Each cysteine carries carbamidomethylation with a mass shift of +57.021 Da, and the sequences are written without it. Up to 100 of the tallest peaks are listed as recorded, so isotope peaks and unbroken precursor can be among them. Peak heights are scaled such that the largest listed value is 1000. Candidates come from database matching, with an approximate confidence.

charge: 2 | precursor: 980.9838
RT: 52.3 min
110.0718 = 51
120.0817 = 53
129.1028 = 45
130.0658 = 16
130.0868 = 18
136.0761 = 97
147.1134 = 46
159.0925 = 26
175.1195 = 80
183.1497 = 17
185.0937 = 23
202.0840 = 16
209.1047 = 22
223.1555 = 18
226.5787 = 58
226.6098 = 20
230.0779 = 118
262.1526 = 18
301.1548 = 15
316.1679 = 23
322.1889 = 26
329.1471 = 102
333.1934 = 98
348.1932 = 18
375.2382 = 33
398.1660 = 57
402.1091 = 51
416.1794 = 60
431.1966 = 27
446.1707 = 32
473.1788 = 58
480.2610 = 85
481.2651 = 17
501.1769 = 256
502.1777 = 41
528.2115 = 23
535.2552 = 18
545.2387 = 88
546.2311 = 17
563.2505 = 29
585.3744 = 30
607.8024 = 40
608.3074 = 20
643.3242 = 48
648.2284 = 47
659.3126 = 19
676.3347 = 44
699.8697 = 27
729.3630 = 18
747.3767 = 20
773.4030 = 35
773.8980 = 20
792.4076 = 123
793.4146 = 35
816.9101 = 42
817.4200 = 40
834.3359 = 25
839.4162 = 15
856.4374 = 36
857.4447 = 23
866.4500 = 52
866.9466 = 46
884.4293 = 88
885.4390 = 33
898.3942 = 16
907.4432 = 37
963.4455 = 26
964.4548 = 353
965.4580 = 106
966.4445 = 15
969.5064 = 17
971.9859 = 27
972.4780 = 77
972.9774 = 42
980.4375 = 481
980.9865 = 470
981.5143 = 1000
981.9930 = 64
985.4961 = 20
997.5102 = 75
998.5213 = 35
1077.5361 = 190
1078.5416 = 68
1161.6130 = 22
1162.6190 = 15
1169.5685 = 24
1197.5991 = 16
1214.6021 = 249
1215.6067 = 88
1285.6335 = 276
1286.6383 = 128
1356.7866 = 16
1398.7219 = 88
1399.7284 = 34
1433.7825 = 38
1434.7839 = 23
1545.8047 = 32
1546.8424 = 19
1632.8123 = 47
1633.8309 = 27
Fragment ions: 175.1195 (y1), 262.1526 (y2), 375.2382 (y3), 792.4076 (y7), 907.4432 (y8), 964.4548 (y9), 1077.5361 (y10), 1214.6021 (y11), 607.8024 (y11^2+), 1285.6335 (y12), 643.3242 (y12^2+), 1398.7219 (y13), 699.8697 (y13^2+), 1545.8047 (y14), 773.4030 (y14^2+), 1632.8123 (y15), 816.9101 (y15^2+), 866.4500 (y16^2+), 230.0779 (b2), 329.1471 (b3), 416.1794 (b4), 563.2505 (b5), 676.3347 (b6), 747.3767 (b7), 884.4293 (b8), 997.5102 (b9), 1169.5685 (b11), 398.1660 (b4-H2O), 545.2387 (b5-H2O), 546.2311 (b5-NH3), 659.3126 (b6-NH3), 729.3630 (b7-H2O), 202.0840 (a2), 301.1548 (a3), 535.2552 (a5), 856.4374 (a8), 971.9859 (precursor-H2O^2+), 972.4780 (precursor-NH3^2+), 980.9865 (precursor^2+), 209.1047 (int. AH), 322.1889 (int. IAH), 348.1932 (int. SFI), 110.0718 (immonium H), 120.0817 (immonium F), 608.3074 (y11^2+ isotope), 773.8980 (y14^2+ isotope), 793.4146 (y7 isotope), 857.4447 (a8 isotope), 866.9466 (y16^2+ isotope), 885.4390 (b8 isotope), 965.4580 (y9 isotope), 972.9774 (precursor-NH3^2+ isotope), 998.5213 (b9 isotope), 1078.5416 (y10 isotope), 1215.6067 (y11 isotope), 1286.6383 (y12 isotope), 1399.7284 (y13 isotope)
Candidates, best first:
#1 NDVSFIAHIGDSCAVLSR - 99%
Modified residues: only the fixed ones; Formula: C83H133N25O28S; Error: +2.9 ppm; Intensity explained: 57%; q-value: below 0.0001; Precursor neutral mass: 1959.953 Da; Stretches of unproven order: N1-D2, S12-V15

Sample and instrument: Organism(s): Arabidopsis thaliana. Experimental condition: strain: Col-0; genotype: wild type; treatment: 15N metabolic labelling. Proteins were proteolysed with trypsin. MS2 spectra: HCD, acquired on Orbitrap Exploris 240.